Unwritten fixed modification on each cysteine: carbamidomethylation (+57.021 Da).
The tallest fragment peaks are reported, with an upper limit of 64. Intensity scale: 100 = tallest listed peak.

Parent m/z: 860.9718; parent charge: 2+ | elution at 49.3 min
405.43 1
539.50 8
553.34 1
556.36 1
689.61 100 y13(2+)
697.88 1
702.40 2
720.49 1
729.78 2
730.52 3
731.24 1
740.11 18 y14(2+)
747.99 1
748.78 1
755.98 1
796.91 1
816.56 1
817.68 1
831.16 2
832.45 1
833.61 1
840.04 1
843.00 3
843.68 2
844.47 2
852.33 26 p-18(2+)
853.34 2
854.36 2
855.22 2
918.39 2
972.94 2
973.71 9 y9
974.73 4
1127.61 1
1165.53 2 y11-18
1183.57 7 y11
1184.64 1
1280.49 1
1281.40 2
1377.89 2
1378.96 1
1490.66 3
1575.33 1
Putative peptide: EITPPPIPEDLSTAIK (90%)
Formula: C78H129N17O26; Calculated mass: 1719.9295 Da; Error: -0.2 ppm; Measured neutral mass: 1719.929 Da

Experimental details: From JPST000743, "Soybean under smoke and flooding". Gel-free/label-free proteomics of soybean root including hypocotyl; protein extraction, tryptic digestion, nanoLC-MS/MS on an LTQ Orbitrap. The sample: organism: Glycine max. The protein sample was treated with trypsin for digestion. Data acquired on LTQ Orbitrap. Fragment m/z values are accurate only to about 0.5.